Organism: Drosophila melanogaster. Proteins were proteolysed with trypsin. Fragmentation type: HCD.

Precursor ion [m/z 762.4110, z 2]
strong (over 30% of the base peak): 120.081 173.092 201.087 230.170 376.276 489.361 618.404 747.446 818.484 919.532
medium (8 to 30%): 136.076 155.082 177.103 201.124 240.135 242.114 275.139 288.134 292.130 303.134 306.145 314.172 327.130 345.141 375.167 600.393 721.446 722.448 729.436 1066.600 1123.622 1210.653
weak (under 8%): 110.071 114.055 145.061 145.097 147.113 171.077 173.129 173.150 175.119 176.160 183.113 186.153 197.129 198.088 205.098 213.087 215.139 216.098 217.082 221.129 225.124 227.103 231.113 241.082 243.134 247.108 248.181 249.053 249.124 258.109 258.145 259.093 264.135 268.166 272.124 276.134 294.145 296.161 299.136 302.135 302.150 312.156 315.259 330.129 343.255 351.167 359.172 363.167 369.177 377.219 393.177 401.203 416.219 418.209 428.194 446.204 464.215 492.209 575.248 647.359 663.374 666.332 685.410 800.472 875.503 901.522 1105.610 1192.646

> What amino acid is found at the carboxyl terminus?
That is lysine (K).

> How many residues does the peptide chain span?
The peptide has 12 residues.

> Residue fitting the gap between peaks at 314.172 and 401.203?
The distance between the peaks is 87.031, which fits the residue mass of serine (S), 87.032.

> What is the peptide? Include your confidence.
{"AEISGFTAEELK[TMT6plex]": "99%"}

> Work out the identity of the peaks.
376.276 is y1; 489.361 is y2; 618.404 is y3; 747.446 is y4; 818.484 is y5; 919.532 is y6; 1066.600 is y7; 1123.622 is y8; 1210.653 is y9; 201.087 is b2; 314.172 is b3; 401.203 is b4; 600.393 is y3-H2O; 729.436 is y4-H2O; 800.472 is y5-H2O; 901.522 is y6-H2O; 1105.610 is y8-H2O; 1192.646 is y9-H2O; 296.161 is b3-H2O; 173.092 is a2; 145.061 is int SG; 173.129 is int IS-CO; 177.103 is int GF-CO; 183.113 is int IS-H2O; 201.124 is int IS; 205.098 is int GF; 215.139 is int EI-CO; 221.129 is int FT-CO; 225.124 is int EI-H2O; 231.113 is int FT-H2O; 240.135 is int ISG-H2O; 241.082 is int EE-H2O; 243.134 is int EI; 249.124 is int FT; 258.145 is int ISG; 259.093 is int EE; 288.134 is int GFT-H2O; 292.130 is int SGF; 302.135 is int TAE; 306.145 is int GFT; 330.129 is int AEE; 393.177 is int SGFT; 120.081 is Imm-F; 230.170 is cleaved tag

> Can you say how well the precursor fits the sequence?
We calculate m/z 762.4114, so the error is -0.5 ppm.

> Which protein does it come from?
LD29322p (Dmel\CG8507, Q9VH64), residues 173 to 184.

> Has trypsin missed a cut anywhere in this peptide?
No missed cleavages.

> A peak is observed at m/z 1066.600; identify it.
Ion y7 is the peak at m/z 1066.600: the last 7 residues (FTAEELK), charge 1+.